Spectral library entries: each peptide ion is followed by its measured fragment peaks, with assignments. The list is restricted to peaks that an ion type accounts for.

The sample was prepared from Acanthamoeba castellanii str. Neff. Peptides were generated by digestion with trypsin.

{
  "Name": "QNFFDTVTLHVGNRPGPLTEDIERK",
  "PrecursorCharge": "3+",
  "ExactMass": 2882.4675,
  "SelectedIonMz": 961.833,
  "peakList": [[2737.377,47,"b24"],[2720.320,15,"b24-NH3"],[2641.368,53,"y23"],[2347.240,79,"y21"],[2232.218,56,"y20"],[2131.160,32,"y19"],[2032.101,100,"y18"],[1817.963,64,"y16"],[1680.906,32,"y15"],[1581.834,34,"y14"],[1321.200,22,"y23++"],[1247.662,29,"y22++"],[1116.613,10,"y20++"],[1016.554,5,"y18++"],[966.033,10,"y17++"],[955.836,37,"p-H2O+++"],[832.441,6,"y15-NH3++"],[736.291,6,"b6-NH3"],[634.262,6,"b5-H2O"],[545.341,10,"y4"],[390.176,14,"b3"],[373.152,12,"b3-NH3"],[243.109,16,"b2"],[226.082,7,"b2-NH3"],[225.099,7,"b2-H2O"],[201.124,5,"internal-TV"],[129.102,8,"y1-H2O"],[120.081,18,"imm. F"],[101.072,6,"a1"]]
}
Confidence: high

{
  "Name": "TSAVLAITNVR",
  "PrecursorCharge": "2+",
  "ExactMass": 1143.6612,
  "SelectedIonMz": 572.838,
  "peakList": [[956.587,21,"y9"],[885.551,28,"y8"],[786.482,100,"y7"],[673.398,81,"y6"],[602.362,34,"y5"],[543.314,2,"b6"],[525.303,2,"b6-H2O"],[489.277,20,"y4"],[454.265,3,"b5-H2O"],[388.229,4,"y3"],[359.192,12,"b4"],[341.181,3,"b4-H2O"],[331.197,11,"a4"],[284.196,3,"internal-AVL"],[260.124,27,"b3"],[258.144,4,"internal-SAV"],[242.113,35,"b3-H2O"],[215.138,2,"internal-IT"],[213.159,3,"internal-VL"],[189.087,8,"b2"],[185.164,3,"internal-VL-CO"],[185.128,2,"internal-LA"],[175.119,16,"y1"],[171.112,3,"internal-AV"],[171.076,16,"b2-H2O"],[161.092,6,"a2"],[143.118,5,"internal-AV-CO"]]
}
Confidence: high